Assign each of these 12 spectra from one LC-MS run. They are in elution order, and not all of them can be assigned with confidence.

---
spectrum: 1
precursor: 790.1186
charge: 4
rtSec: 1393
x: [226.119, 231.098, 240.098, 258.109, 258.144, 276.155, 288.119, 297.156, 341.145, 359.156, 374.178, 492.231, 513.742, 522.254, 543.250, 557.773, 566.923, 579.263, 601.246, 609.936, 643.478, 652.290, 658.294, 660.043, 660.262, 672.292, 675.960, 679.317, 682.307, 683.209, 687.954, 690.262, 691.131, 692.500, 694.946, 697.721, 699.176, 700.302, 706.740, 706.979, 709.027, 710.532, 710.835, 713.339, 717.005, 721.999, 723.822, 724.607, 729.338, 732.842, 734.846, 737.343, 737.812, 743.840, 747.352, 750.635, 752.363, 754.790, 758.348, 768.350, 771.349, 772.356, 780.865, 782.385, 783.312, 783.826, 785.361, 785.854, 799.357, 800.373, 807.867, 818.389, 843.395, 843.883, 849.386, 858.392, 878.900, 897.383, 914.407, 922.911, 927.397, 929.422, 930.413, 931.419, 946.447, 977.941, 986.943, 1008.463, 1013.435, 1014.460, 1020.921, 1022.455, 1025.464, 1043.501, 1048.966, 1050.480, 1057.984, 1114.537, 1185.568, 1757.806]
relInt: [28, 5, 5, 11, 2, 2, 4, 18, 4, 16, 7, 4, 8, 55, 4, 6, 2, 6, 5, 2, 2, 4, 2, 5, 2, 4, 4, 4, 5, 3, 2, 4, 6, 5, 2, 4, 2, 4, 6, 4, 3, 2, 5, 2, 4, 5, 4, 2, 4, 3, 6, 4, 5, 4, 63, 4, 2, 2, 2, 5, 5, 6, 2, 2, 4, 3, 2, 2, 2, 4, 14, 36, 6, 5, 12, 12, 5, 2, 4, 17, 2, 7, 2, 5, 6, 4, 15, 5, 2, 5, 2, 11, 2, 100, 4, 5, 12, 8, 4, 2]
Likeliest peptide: AGETPSEEKK(+57.02)GEGDAATEQAAPQAPASSEEK (weak, 40%) / AGETPSEEK(+57.02)KGEGDAATEQAAPQAPASSEEK (very weak, 20%) / AGETPSEEKKGE(+57.02)GDAATEQAAPQAPASSEEK (very weak, 5%)
Localization is not certain.
Identified fragments for the first candidate: 276.155: y2, 492.231: y4, 579.263: y5, 747.352: y7, 374.178: y7++, 818.389: y8, 946.447: y9, 1043.501: y10, 522.254: y10++, 1185.568: y12, 843.395: y17++, 258.109: b3, 359.156: b4, 672.292: b7, 929.422: b9, 1114.537: b10, 557.773: b10++, 679.317: b13++, 772.356: b15++, 807.867: b16++, 858.392: b17++, 922.911: b18++, 986.943: b19++, 658.294: b19+++, 1022.455: b20++, 1057.984: b21++, 258.144: y2-H2O, 729.338: y7-H2O, 800.373: y8-H2O, 513.742: y10-NH3++, 240.098: b3-H2O, 341.145: b4-H2O, 783.312: b8-H2O, 799.357: b16-NH3++, 849.386: b17-H2O++, 914.407: b18-NH3++, 977.941: b19-H2O++, 1048.966: b21-H2O++, 785.854: precursor-NH3++++, 226.119: internal PQ, 231.098: internal ET, 288.119: internal GET, 297.156: internal APQ, 601.246: internal PASSEE

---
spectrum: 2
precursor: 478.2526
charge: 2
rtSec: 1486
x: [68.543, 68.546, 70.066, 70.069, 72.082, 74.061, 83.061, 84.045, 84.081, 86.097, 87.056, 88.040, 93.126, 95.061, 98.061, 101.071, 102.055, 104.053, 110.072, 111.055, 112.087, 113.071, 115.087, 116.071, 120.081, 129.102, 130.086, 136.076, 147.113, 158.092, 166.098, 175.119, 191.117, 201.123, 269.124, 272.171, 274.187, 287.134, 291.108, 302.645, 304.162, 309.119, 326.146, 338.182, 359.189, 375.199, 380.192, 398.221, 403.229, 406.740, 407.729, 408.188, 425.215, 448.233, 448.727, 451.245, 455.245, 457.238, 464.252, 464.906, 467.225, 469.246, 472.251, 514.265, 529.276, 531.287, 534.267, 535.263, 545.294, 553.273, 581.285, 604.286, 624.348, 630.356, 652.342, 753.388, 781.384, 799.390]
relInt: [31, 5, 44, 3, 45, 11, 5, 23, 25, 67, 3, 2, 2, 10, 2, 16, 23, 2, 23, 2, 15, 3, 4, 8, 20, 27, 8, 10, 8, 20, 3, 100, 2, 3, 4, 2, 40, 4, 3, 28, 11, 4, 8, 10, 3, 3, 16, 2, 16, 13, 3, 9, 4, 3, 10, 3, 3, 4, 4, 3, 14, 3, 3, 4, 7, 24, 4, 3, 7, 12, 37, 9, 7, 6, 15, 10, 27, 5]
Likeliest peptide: (+26.02)-ANNVQEVR (moderate, 80%)
Identified fragments: 175.119: y1, 274.187: y2, 403.229: y3, 531.287: y4, 630.356: y5, 98.061: b1, 326.146: b3, 425.215: b4, 553.273: b5, 781.384: b7, 158.092: y1-NH3, 514.265: y4-NH3, 309.119: b3-NH3, 408.188: b4-NH3, 535.263: b5-H2O, 70.066: a1, 753.388: a7, 469.246: precursor-H2O++, 72.082: imm V, 84.045: imm E-H2O, 87.056: imm N, 101.071: imm Q, 102.055: imm E, 112.087: imm R-NH3

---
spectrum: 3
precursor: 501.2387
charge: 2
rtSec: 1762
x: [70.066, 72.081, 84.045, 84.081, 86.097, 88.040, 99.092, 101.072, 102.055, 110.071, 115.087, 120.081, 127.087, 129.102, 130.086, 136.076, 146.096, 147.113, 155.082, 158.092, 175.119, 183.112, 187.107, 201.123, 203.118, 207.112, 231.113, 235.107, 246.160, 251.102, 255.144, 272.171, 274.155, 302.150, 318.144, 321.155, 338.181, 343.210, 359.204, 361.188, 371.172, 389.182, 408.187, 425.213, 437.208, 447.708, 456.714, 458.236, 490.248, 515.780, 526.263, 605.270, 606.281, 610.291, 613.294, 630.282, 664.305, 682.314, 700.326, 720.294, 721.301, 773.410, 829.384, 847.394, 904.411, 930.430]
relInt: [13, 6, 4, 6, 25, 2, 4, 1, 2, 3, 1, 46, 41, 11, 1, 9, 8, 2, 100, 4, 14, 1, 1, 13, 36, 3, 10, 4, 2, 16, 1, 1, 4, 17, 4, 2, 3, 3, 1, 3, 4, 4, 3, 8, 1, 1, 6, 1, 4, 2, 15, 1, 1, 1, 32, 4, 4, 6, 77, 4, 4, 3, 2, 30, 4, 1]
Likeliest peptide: (+26.02)-AGFSSTSYR (strong, 85%)
PTMs: an acetaldehyde adduct on the N-terminus
Theoretical neutral mass: 1000.4614 Da
Residues the ladder does not order: none
Identified fragments: 175.119: y1, 338.181: y2, 425.213: y3, 526.263: y4, 613.294: y5, 700.326: y6, 847.394: y7, 904.411: y8, 155.082: b2, 302.150: b3, 389.182: b4, 158.092: y1-NH3, 321.155: y2-NH3, 408.187: y3-NH3, 682.314: y6-H2O, 829.384: y7-H2O, 371.172: b4-H2O, 70.066: a1, 127.087: a2, 274.155: a3, 361.188: a4, 207.112: internal FS-CO, 235.107: internal FS, 251.102: internal SY, 120.081: imm F, 136.076: imm Y

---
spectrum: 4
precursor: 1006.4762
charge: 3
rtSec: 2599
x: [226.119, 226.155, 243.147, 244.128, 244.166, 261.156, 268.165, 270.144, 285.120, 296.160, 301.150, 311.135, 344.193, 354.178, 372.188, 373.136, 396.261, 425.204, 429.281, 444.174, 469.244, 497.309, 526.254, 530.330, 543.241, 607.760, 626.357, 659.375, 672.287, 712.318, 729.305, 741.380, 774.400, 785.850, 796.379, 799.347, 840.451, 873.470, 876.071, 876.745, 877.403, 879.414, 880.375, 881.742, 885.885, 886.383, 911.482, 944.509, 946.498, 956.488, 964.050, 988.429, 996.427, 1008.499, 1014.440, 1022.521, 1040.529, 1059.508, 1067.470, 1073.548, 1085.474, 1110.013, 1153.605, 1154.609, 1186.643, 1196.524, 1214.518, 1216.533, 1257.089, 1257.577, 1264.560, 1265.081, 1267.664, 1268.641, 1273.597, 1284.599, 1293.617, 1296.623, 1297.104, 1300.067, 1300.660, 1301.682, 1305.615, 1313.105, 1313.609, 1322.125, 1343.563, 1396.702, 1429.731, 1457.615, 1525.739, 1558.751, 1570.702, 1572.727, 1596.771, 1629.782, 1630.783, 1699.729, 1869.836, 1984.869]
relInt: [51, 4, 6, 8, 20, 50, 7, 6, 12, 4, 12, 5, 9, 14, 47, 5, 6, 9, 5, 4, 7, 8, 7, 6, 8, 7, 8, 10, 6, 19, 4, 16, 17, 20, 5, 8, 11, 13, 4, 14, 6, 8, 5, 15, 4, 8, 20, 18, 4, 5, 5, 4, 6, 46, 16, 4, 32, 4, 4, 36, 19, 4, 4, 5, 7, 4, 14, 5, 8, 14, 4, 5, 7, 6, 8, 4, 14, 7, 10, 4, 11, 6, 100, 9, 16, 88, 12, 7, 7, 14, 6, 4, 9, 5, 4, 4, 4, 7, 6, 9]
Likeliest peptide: no confident match

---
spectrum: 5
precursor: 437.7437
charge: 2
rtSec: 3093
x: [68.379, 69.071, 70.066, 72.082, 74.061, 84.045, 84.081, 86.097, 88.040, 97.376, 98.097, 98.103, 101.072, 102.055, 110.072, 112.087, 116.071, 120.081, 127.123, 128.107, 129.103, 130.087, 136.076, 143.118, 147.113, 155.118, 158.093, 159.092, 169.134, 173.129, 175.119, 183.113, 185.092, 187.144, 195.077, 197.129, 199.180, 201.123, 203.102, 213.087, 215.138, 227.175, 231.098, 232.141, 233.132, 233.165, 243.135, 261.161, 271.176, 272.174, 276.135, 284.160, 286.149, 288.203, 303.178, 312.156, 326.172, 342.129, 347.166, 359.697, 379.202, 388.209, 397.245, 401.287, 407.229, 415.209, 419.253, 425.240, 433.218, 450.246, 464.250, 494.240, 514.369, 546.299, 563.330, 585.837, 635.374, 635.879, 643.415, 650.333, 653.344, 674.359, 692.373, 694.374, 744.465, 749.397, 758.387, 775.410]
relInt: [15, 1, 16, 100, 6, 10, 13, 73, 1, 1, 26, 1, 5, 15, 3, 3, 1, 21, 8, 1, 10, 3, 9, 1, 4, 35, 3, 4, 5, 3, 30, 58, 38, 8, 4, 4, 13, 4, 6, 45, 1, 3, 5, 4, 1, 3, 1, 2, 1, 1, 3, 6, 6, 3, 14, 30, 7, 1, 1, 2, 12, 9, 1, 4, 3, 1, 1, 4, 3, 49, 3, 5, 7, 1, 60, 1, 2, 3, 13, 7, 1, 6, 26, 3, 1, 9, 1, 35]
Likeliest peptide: (+26.02)-VGELFQR (weak, 40%)
Identified fragments: 175.119: y1, 303.178: y2, 450.246: y3, 563.330: y4, 692.373: y5, 749.397: y6, 183.113: b2, 312.156: b3, 425.240: b4, 158.093: y1-NH3, 286.149: y2-NH3, 433.218: y3-NH3, 546.299: y4-NH3, 674.359: y5-H2O, 407.229: b4-H2O, 98.097: a1, 155.118: a2, 284.160: a3, 397.245: a4, 215.138: internal EL-CO, 233.165: internal LF-CO, 243.135: internal EL, 261.161: internal LF, 276.135: internal FQ, 72.082: imm V, 84.045: imm E-H2O, 86.097: imm L/I, 101.072: imm Q, 102.055: imm E, 112.087: imm R-NH3, 120.081: imm F

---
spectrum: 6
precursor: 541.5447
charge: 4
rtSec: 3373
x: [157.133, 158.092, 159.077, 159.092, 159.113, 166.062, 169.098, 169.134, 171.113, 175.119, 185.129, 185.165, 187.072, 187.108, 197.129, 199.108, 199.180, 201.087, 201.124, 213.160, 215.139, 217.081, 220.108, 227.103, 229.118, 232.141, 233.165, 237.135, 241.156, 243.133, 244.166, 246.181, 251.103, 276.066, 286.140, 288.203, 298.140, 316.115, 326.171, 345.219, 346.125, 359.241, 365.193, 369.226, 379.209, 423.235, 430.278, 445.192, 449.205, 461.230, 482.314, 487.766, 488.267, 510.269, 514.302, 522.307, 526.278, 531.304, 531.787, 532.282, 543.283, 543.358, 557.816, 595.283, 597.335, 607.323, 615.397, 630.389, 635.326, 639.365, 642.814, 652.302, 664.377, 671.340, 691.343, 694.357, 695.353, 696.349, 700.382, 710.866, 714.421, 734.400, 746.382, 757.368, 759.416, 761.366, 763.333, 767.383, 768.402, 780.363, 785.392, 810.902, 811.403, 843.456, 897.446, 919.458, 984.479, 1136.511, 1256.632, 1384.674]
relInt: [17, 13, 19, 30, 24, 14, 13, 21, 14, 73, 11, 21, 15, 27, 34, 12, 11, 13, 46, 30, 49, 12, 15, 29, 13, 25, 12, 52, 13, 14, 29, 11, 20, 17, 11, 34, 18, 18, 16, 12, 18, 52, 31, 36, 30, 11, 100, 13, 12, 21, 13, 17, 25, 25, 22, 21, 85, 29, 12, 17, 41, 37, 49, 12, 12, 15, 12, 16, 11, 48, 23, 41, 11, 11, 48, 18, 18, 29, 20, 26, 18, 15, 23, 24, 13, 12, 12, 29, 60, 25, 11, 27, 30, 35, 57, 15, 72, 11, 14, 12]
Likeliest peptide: VHQLETQN(+0.98)RALEAELAALR (strong, 85%)
PTMs: deamidation on N8
Theoretical neutral mass: 2162.1444 Da
Residues the ladder does not order: V1-H2, T6-Q7, N8-E12
Identified fragments: 175.119: y1, 288.203: y2, 359.241: y3, 430.278: y4, 543.358: y5, 664.377: y12++, 843.456: y15++, 237.135: b2, 365.193: b3, 607.323: b5, 710.866: b12++, 746.382: b13++, 810.902: b14++, 158.092: y1-NH3, 691.343: b6-NH3, 379.209: internal HQL, 811.403: b14++ 13C

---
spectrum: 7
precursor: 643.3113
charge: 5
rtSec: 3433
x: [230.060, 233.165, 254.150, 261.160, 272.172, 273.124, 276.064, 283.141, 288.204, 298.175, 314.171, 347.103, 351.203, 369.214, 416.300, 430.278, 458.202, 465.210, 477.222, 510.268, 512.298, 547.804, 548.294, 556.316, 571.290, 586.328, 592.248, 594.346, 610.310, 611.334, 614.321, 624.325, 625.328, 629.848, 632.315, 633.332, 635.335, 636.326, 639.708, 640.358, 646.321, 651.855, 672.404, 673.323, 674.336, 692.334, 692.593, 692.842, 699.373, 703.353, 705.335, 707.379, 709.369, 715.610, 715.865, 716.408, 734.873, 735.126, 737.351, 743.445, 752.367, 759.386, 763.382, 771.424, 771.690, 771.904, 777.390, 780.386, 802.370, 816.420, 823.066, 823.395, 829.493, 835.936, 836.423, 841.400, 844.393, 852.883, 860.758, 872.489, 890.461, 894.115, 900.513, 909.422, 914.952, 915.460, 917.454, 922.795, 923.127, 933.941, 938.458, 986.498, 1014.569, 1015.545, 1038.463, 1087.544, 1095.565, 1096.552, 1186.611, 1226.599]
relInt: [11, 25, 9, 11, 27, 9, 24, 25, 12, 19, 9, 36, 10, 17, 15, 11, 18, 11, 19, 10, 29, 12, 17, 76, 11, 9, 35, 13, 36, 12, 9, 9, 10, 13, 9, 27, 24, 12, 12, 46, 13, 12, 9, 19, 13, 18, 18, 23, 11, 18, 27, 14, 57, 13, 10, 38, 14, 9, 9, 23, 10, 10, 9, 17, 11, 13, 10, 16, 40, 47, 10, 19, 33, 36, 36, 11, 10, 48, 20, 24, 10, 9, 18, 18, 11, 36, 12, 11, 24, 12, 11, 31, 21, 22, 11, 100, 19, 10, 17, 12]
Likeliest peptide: C(+57.02)DAVSVLEKEHDYRDEHLDFIQSHLR via the M+1 peak (very strong, 99%)
PTMs: carbamidomethylation on C1
Theoretical neutral mass: 3210.5153 Da
Residues the ladder does not order: C1-D2, S5-V6, E8-K9, E10-D12, Y13-D15, H17-L18, F20-I21, S23-H24, L25-R26
Identified fragments: 288.204: y2, 512.298: y4, 640.358: y5, 900.513: y7, 1015.545: y8, 633.332: y10++, 914.952: y14++, 610.310: y14+++, 737.351: y17+++, 823.066: y19+++, 860.758: y20+++, 922.795: y22+++, 276.064: b2, 347.103: b3, 909.422: b15++, 624.325: y10-H2O++, 639.708: precursor-NH3^5, 823.395: y19+++ 13C, 915.460: y14++ 13C, 923.127: y22+++ 13C

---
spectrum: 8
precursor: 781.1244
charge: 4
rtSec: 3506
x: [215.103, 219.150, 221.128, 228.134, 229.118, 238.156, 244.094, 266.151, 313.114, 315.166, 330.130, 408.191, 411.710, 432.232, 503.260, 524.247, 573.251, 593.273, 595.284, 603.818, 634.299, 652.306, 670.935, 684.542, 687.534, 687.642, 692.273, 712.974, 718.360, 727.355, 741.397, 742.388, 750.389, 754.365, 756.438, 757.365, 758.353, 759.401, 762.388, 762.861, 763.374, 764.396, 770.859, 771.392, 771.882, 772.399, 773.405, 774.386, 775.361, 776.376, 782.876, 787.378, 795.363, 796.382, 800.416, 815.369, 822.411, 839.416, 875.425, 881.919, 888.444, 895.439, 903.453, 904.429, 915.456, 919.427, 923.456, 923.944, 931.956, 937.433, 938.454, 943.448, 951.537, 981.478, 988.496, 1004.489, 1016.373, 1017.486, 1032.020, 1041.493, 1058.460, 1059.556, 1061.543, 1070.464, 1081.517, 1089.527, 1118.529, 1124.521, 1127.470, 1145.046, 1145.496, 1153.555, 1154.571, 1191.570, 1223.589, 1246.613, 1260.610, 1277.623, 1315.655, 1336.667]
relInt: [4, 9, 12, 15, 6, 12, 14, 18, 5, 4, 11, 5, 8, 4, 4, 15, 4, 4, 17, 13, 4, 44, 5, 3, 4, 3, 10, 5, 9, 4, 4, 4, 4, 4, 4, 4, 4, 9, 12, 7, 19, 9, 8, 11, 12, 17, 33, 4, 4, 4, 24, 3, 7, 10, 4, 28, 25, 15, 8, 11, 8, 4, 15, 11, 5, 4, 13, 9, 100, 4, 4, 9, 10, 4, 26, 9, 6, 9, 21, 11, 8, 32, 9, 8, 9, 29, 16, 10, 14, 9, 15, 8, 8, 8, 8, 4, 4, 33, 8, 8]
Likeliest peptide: HSAEVAGYQDSIGQLENDLRN(+0.98)TKSEMAR via the M+1 peak (strong, 85%)
PTMs: deamidation on N21
Theoretical neutral mass: 3119.4578 Da
Residues the ladder does not order: H1-V5, N17-D18, L19-R20, T22-K23, S24-R28
Identified fragments: 593.273: y5, 822.411: y7, 411.710: y7++, 937.433: y8, 603.818: y10++, 718.360: y12++, 782.876: y13++, 839.416: y14++, 903.453: y15++, 931.956: y16++, 988.496: y17++, 1032.020: y18++, 1089.527: y19++, 1153.555: y20++, 524.247: b5, 595.284: b6, 652.306: b7, 815.369: b8, 408.191: b8++, 1058.460: b10, 1145.496: b11, 573.251: b11++, 919.427: y8-H2O, 923.456: y16-NH3++, 1145.046: y20-NH3++, 634.299: b7-H2O, 1127.470: b11-H2O, 1191.570: b22-H2O++, 787.378: a8, 776.376: precursor-H2O++++, 228.134: internal VAG, 229.118: internal EV, 244.094: internal QD

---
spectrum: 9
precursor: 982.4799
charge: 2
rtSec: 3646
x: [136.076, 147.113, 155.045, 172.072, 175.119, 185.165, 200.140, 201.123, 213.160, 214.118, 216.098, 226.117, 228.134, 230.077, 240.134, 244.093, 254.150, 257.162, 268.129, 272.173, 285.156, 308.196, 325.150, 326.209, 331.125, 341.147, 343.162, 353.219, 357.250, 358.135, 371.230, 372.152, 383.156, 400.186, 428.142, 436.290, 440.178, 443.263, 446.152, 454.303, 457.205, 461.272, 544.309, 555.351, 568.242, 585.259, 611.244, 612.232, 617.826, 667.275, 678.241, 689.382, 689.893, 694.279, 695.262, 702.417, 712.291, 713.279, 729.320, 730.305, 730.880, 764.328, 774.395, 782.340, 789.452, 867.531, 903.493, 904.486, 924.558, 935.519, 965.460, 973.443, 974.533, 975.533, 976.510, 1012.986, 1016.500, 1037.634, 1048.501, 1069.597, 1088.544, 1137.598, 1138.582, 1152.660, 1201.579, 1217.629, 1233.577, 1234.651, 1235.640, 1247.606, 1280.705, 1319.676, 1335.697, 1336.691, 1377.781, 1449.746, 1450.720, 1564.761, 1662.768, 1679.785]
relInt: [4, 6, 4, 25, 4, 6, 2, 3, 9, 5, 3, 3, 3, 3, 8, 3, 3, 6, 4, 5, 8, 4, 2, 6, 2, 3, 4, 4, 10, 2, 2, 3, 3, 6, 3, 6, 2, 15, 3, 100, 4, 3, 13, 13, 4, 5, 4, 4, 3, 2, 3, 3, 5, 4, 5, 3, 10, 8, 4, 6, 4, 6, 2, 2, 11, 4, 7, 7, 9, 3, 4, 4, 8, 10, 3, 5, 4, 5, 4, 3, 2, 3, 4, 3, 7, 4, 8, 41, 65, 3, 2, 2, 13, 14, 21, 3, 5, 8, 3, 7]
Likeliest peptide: GNIDNN(+0.98)TPYANSFTPPIK (moderate, 75%) / GNIDN(+0.98)NTPYANSFTPPIK (very weak, 20%)
Localization is not certain.
Identified fragments for the first candidate: 147.113: y1, 357.250: y3, 454.303: y4, 555.351: y5, 702.417: y6, 789.452: y7, 903.493: y8, 974.533: y9, 1137.598: y10, 1234.651: y11, 617.826: y11++, 1335.697: y12, 1450.720: y13, 1564.761: y14, 1679.785: y15, 172.072: b2, 285.156: b3, 400.186: b4, 730.305: b7, 436.290: y4-H2O, 1217.629: y11-NH3, 1662.768: y15-NH3, 155.045: b2-NH3, 268.129: b3-NH3, 383.156: b4-NH3, 611.244: b6-H2O, 612.232: b6-NH3, 712.291: b7-H2O, 713.279: b7-NH3, 257.162: a3, 200.140: internal NI-CO, 228.134: internal NI, 230.077: internal DN, 308.196: internal PPI, 331.125: internal NN(+0.98)T, 343.162: internal NID, 446.152: internal DNN(+0.98)T, 457.205: internal NIDN, 136.076: imm Y, 975.533: y9 13C, 1336.691: y12 13C

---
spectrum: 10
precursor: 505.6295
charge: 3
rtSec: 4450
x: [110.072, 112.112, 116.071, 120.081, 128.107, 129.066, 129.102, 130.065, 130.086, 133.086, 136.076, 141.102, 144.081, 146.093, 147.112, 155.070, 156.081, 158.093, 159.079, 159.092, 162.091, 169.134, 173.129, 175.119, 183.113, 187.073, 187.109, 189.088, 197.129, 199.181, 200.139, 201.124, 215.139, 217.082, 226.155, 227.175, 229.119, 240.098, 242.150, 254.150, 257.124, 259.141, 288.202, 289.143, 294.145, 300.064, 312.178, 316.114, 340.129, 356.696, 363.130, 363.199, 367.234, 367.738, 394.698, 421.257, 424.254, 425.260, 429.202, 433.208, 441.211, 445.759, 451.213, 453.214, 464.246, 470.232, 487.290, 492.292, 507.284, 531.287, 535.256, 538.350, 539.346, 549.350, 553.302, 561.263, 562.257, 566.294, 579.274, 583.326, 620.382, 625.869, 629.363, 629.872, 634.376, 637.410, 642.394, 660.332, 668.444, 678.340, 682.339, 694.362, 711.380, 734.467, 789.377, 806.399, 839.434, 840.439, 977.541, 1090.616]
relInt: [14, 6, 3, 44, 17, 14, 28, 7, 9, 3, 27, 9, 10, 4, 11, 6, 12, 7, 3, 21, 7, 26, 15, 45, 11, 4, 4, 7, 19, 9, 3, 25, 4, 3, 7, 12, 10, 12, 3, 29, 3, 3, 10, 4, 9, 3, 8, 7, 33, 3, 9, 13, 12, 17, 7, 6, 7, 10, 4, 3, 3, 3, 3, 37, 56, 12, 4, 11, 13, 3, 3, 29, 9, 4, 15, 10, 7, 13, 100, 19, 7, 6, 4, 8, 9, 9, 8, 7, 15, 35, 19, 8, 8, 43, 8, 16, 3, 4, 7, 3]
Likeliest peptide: (+26.02)-LNLGEEVPVIIHR (strong, 90%)
PTMs: an acetaldehyde adduct on the N-terminus
Theoretical neutral mass: 1513.8617 Da
Residues the ladder does not order: L1-N2
Identified fragments: 175.119: y1, 312.178: y2, 425.260: y3, 538.350: y4, 637.410: y5, 734.467: y6, 367.738: y6++, 254.150: b2, 367.234: b3, 424.254: b4, 553.302: b5, 682.339: b6, 977.541: b9, 1090.616: b10, 158.093: y1-NH3, 620.382: y5-NH3, 112.112: a1, 226.155: a2, 316.114: internal GEE, 110.072: imm H

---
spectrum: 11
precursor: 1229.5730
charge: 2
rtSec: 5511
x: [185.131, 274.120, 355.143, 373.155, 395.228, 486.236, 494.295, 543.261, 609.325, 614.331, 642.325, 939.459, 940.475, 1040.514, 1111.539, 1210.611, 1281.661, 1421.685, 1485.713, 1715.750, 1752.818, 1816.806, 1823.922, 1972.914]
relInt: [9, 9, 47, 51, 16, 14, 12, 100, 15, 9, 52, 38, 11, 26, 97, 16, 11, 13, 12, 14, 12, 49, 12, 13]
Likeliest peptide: (+26.02)-VSC(+57.02)LGVTDDGM(+15.99)AVATGSWDSFLK (strong, 90%)
PTMs: an acetaldehyde adduct on the N-terminus, carbamidomethylation on C3 and oxidation on M11
Theoretical neutral mass: 2457.1192 Da
Residues the ladder does not order: V1-C3, G10-M11, G16-W18, S20-K23
Identified fragments: 494.295: y4, 609.325: y5, 939.459: y8, 1040.514: y9, 1111.539: y10, 1210.611: y11, 1281.661: y12, 1485.713: y14, 1715.750: y16, 1816.806: y17, 1972.914: y19, 373.155: b3, 486.236: b4, 543.261: b5, 642.325: b6, 1752.818: y17-CH4SO, 355.143: b3-H2O, 185.131: a2, 614.331: a6, 274.120: internal C(+57.02)L

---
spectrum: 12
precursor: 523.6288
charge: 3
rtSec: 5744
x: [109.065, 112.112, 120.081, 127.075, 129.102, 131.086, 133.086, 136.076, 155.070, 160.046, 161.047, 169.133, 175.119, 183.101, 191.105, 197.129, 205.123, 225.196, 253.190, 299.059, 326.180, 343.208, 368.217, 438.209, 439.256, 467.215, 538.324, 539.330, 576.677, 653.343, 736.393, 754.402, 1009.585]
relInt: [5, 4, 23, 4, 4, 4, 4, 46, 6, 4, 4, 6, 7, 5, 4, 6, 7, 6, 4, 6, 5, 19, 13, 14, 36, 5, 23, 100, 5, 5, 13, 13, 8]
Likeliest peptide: (+26.02)-LLDAVDTYIPVPAR (strong, 90%)
PTMs: an acetaldehyde adduct on the N-terminus
Theoretical neutral mass: 1567.8610 Da
Residues the ladder does not order: L1-L2, Y8-I9, P10-V11, P12-A13
Identified fragments: 175.119: y1, 343.208: y3, 539.330: y5, 253.190: b2, 368.217: b3, 439.256: b4, 538.324: b5, 653.343: b6, 754.402: b7, 326.180: y3-NH3, 736.393: b7-H2O, 112.112: a1, 225.196: a2, 169.133: internal PV-CO, 197.129: internal PV, 136.076: imm Y

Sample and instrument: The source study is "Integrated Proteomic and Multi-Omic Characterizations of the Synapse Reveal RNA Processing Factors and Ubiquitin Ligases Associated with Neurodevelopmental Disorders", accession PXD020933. Organisms in this study: Homo sapiens and Mus musculus. PSD fractionation (sucrose/Triton/deoxycholate) or antibody immunoprecipitation from cortex lysate; SDS-PAGE, gel slices trypsin-digested, peptides extracted, stage-tip desalting; nanoLC (EASY-nLC1200) on Q Exactive Plus Orbitrap. Experimental condition: strain: hiPSC-derived induced neurons; material: induced neurons; time: 3 weeks; extract: postsynaptic density fraction. Digestion: trypsin. Fragmentation = HCD.